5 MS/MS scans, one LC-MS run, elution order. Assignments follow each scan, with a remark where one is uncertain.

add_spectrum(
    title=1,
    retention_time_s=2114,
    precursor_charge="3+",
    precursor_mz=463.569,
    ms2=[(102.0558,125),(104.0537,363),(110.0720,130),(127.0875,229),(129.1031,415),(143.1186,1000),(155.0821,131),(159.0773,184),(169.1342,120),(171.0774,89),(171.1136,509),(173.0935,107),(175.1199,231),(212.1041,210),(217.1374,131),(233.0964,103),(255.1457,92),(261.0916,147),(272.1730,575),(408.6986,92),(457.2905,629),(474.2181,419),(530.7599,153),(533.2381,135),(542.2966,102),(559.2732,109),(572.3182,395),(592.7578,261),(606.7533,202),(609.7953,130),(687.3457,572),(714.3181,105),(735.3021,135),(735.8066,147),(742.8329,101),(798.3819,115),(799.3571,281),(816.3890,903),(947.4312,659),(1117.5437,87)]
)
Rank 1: VATGLMEDDGKPR - 0.99
Matched intensity: 73%
Annotation:
175.1199 → y1
272.1730 → y2
457.2905 → y4
572.3182 → y5
687.3457 → y6
816.3890 → y7
408.6986 → y7^2
947.4312 → y8
474.2181 → y8^2
530.7599 → y9^2
1117.5437 → y10
609.7953 → y11^2
171.1136 → b2
255.1457 → y2-NH3
798.3819 → y7-H2O
143.1186 → a2
155.0821 → int(AT-H2O)
159.0773 → int(TG)
173.0935 → int(AT)
233.0964 → int(ME-CO)
261.0916 → int(ME)
102.0558 → imm E
104.0537 → imm M

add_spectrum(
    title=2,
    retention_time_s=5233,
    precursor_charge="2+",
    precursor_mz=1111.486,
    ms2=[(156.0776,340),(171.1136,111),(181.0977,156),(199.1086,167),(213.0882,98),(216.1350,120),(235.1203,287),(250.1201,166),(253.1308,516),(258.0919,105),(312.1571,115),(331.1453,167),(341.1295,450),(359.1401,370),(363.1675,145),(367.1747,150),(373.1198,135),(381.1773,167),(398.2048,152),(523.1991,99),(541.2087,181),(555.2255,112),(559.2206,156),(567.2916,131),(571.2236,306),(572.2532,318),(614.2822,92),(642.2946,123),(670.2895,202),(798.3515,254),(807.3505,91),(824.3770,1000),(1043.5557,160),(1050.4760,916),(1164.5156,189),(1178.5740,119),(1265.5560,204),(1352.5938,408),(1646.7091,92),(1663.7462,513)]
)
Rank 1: EAPTC[Carbamidomethyl]PDVSTNPEPC[Carbamidomethyl]SLNPH - 0.99
Matched intensity: 83%
Annotation:
156.0776 → y1
253.1308 → y2
367.1747 → y3
567.2916 → y5
824.3770 → y7
1050.4760 → y9
1164.5156 → y10
1265.5560 → y11
1352.5938 → y12
1663.7462 → y15
559.2206 → b5
235.1203 → y2-H2O
807.3505 → y7-NH3
1646.7091 → y15-NH3
381.1773 → b4-H2O
541.2087 → b5-H2O
171.1136 → int(PT-CO)
181.0977 → int(PT-H2O)
199.1086 → int(PT)
213.0882 → int(PD)
258.0919 → int(C[Carbamidomethyl]P)
312.1571 → int(PDV)
341.1295 → int(PTC[Carbamidomethyl]-H2O)
359.1401 → int(PTC[Carbamidomethyl])
373.1198 → int(C[Carbamidomethyl]PD)
571.2236 → int(PTC[Carbamidomethyl]PD)
572.2532 → int(PC[Carbamidomethyl]SLN)
614.2822 → int(PDVSTN)
670.2895 → int(PTC[Carbamidomethyl]PDV)

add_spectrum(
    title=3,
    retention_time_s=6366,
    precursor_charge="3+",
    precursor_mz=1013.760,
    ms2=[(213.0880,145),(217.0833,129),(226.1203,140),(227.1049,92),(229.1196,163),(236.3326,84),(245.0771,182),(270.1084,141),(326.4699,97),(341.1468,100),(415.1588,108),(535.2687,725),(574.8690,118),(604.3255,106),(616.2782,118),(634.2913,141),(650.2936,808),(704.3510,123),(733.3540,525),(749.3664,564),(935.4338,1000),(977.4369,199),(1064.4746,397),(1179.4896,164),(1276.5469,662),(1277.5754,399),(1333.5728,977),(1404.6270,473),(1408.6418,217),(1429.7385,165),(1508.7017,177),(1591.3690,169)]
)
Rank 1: DENKFVDEEDGGDGQAGPDEGEVDSC[Carbamidomethyl]LR - 0.90
Matched intensity: 81%
Annotation:
535.2687 → y4
650.2936 → y5
749.3664 → y6
935.4338 → y8
1064.4746 → y9
1179.4896 → y10
1276.5469 → y11
1333.5728 → y12
1404.6270 → y13
245.0771 → b2
634.2913 → b5
733.3540 → b6
977.4369 → b8
616.2782 → b5-H2O
217.0833 → a2
213.0880 → int(PD)
226.1203 → int(AGP)
229.1196 → int(EV)
270.1084 → int(GPD)
341.1468 → int(AGPD)

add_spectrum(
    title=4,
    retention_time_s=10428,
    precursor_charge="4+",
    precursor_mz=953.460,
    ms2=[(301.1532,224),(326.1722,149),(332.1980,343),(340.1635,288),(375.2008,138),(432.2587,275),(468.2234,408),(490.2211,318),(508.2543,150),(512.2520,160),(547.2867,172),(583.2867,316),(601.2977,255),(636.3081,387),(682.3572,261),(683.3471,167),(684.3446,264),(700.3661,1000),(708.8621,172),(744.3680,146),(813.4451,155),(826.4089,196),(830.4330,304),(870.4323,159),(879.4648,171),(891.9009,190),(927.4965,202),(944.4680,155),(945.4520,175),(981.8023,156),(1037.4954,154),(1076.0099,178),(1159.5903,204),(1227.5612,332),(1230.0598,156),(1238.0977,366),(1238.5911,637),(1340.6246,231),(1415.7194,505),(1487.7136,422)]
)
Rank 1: SAAATQAVPAPNQQPEVFC[Carbamidomethyl]N[Deamidated]QIFINNEWHDAVSR - 0.40; alternatively SAAATQAVPAPNQQPEVFC[Carbamidomethyl]NQ[Deamidated]IFINNEWHDAVSR - 0.15; alternatively SAAATQAVPAPN[Deamidated]QQPEVFC[Carbamidomethyl]NQIFINNEWHDAVSR - 0.10; alternatively SAAATQAVPAPNQ[Deamidated]QPEVFC[Carbamidomethyl]NQIFINNEWHDAVSR - 0.05
Too few site-determining ions to place the modification firmly.
Annotation under the best match:
432.2587 → y4
547.2867 → y5
684.3446 → y6
870.4323 → y7
1227.5612 → y10
1340.6246 → y11
1487.7136 → y12
744.3680 → y12^2
1076.0099 → y17^2
1238.5911 → y20^2
981.8023 → y24^3
301.1532 → b4
601.2977 → b7
700.3661 → b8
1230.0598 → y20-NH3^2
512.2520 → b6-H2O
583.2867 → b7-H2O
682.3572 → b8-H2O
683.3471 → b8-NH3
1415.7194 → b15-NH3
326.1722 → int(PEV)
340.1635 → int(PNQ)
468.2234 → int(PNQQ)
508.2543 → int(PAPNQ)

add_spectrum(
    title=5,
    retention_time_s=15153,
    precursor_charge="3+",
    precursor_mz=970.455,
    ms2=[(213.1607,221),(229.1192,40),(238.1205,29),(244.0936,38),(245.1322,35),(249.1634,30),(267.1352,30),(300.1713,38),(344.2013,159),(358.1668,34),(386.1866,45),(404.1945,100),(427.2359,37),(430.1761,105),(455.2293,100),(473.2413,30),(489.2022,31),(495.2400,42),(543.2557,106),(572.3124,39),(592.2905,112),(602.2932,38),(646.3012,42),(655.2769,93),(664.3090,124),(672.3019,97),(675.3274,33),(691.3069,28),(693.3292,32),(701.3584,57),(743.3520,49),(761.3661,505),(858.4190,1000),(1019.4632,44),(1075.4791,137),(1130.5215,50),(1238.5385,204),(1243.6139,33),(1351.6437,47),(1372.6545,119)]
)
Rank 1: VLMVEEPSMNLEWLYGC[Carbamidomethyl]PPPYHTF - 0.99
Matched intensity: 88%
Annotation:
267.1352 → y2
404.1945 → y3
664.3090 → y5
761.3661 → y6
858.4190 → y7
1075.4791 → y9
1238.5385 → y10
213.1607 → b2
344.2013 → b3
572.3124 → b5
701.3584 → b6
1130.5215 → b10
1243.6139 → b11
1372.6545 → b12
386.1866 → y3-H2O
646.3012 → y5-H2O
743.3520 → y6-H2O
229.1192 → int(VE)
245.1322 → int(LM)
300.1713 → int(WL)
430.1761 → int(PSMN)
455.2293 → int(PPPY)
473.2413 → int(LMVE)
489.2022 → int(MVEE)
495.2400 → int(PPYH)
543.2557 → int(NLEW)
592.2905 → int(PPPYH)
672.3019 → int(PSMNLE)

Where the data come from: Source species: Homo sapiens. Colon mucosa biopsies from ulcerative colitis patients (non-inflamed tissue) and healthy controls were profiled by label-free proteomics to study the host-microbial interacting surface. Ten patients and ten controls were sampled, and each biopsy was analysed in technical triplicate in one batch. Sample conditions: material: colon mucosa biopsy (sigmoid); clinical group: healthy control; method: nanoLC C18, Q Exactive Plus, positive DDA, label-free. The spectra were recorded with HCD fragmentation.